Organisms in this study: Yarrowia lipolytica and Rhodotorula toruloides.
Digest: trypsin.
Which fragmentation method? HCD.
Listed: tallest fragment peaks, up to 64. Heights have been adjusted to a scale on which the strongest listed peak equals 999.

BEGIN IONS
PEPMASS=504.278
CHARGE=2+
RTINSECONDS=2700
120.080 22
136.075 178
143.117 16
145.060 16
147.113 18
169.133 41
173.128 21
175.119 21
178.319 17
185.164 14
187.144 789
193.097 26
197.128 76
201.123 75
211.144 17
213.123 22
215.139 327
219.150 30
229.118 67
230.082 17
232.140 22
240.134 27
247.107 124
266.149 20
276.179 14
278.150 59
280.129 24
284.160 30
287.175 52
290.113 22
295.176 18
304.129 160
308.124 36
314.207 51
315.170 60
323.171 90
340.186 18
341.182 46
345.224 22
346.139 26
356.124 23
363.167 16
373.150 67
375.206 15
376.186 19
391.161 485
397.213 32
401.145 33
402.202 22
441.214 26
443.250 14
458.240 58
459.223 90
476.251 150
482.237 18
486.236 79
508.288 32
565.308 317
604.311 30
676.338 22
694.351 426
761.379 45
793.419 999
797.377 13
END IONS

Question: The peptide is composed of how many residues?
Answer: It has 9 residues.

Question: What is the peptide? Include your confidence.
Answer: TIVEGYIGR (confidence 99%)

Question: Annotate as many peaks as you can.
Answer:
y1 175.119
y2 232.140
y3 345.224
y4 508.288
y5 565.308
y6 694.351
y7 793.419
y7²⁺ 397.213
b2 215.139
b3 314.207
b4 443.250
y6-H2O 676.338
b2-H2O 197.128
a2 187.144
internal VE-CO 201.123
internal VE 229.118
immonium Y 136.075

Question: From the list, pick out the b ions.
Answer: b2, b3 and b4.

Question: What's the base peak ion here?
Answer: It is y7 at m/z 793.419: the last 7 residues (VEGYIGR), charge 1+.

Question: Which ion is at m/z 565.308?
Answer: The peak at m/z 565.308 belongs to y5, i.e. the last 5 residues (GYIGR), charge 1+.